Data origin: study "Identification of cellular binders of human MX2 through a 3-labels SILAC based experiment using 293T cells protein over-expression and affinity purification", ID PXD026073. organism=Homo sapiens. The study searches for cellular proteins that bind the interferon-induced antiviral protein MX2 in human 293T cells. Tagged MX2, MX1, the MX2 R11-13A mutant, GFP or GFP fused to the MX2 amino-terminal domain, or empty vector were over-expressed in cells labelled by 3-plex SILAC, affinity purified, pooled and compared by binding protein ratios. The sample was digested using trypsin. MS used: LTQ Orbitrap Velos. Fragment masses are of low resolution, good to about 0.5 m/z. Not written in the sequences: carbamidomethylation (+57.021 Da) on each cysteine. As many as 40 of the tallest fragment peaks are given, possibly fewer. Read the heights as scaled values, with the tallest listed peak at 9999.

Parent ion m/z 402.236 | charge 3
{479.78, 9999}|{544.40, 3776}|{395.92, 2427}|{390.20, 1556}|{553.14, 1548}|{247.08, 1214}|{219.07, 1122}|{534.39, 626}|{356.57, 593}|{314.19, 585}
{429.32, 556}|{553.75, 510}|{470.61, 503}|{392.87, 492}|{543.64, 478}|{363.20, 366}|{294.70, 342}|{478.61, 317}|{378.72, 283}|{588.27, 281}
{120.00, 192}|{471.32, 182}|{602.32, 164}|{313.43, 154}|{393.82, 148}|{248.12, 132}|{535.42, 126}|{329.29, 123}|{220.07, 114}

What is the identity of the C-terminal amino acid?
It is arginine (R).

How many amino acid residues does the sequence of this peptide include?
Number of residues: 11.

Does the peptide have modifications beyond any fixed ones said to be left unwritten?
Yes. Modification entry: a SILAC label on K10 and a heavy SILAC label on R11.

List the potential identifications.
1. VFTTVGSAEK(+4.03)R(+6.02): almost certain

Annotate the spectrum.
y9++ at 479.78, y10-H2O++ at 544.40, y10++ at 553.14, b2 at 247.08, a2 at 219.07, y8++ at 429.32, y7++ at 378.72

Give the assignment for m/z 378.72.
m/z 378.72 represents y7++, namely the last 7 residues (VGSAEKR), charge 2+.

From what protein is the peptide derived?
Fatty acid synthase (FASN, P49327), residues 1695 to 1705.

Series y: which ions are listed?
y7, y8, y9 and y10.